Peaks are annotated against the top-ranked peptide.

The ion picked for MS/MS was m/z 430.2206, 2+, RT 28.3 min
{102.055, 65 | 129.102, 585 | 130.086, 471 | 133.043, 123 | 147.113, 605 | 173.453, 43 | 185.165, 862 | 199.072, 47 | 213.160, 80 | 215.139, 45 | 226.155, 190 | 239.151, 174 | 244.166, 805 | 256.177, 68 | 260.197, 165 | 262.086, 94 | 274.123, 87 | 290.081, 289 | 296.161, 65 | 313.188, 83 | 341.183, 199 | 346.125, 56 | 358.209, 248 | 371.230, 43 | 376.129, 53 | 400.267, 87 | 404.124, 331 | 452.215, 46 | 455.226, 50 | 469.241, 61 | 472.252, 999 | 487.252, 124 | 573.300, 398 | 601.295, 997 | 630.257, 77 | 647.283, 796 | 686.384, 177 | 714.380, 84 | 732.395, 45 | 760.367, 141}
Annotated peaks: 147.113: y1+; 244.166: y2+; 358.209: y3+; 487.252: y4+; 647.283: y5+; 760.367: y6+; 213.160: b2+; 129.102: y1-H2O+; 130.086: y1-NH3+; 226.155: y2-H2O+; 341.183: y3-NH3+; 469.241: y4-H2O+; 630.257: y5-NH3+; 185.165: a2+; 262.086: int. C[Carbamidomethyl]E-CO; 274.123: int. IC[Carbamidomethyl]; 290.081: int. C[Carbamidomethyl]E; 404.124: int. C[Carbamidomethyl]EN; 102.055: imm E; 133.043: imm C(cam)
Peptide matches:
  VIC[Carbamidomethyl]ENPK	0.99
Mods: carbamidomethylation on C3
Precursor neutral mass: 858.427 Da
Order not fixed by the main ion series: none

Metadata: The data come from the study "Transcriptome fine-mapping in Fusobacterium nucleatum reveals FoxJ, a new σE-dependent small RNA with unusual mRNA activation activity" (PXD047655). Sample: Fusobacterium nucleatum subsp. nucleatum ATCC 23726. Sample details: strain: ATCC 23726; material: cells; genome: NZ_CP028109.1. Enzymatic digestion was performed using trypsin. Mass spectrometer Orbitrap Fusion, fragmentation HCD.